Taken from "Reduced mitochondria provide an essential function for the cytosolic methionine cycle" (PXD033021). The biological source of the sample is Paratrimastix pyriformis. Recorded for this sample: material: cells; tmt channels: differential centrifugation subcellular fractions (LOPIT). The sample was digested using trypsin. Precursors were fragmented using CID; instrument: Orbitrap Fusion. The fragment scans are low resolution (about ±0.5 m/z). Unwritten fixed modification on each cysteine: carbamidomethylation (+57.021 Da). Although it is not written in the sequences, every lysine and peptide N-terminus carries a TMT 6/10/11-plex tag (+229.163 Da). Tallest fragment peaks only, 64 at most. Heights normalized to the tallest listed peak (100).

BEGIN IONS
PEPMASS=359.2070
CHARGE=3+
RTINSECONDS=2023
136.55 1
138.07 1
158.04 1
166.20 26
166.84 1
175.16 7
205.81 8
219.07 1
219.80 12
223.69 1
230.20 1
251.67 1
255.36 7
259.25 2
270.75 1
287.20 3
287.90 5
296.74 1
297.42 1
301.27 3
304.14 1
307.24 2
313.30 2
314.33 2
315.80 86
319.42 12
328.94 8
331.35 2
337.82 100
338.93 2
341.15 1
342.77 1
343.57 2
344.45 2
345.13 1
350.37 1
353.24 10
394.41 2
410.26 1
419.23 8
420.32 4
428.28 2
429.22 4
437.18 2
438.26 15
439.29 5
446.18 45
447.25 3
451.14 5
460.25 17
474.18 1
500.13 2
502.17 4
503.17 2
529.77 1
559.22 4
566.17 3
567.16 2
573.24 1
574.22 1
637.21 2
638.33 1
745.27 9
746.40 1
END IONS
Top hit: TDEVARR - moderate or ASELDRR - very low
Different peptides fit this precursor.
Observed mass: 1074.599 Da
Peaks accounted for under the best match: 166.20 [y2++ or b1++] | 175.16 [y1] | 315.80 [y5++] | 337.82 [b4++] | 353.24 [precursor-H2O+++] | 446.18 [b2] | 447.25 [b2 M+1] | 451.14 [b6++] | 745.27 [b5 or y6]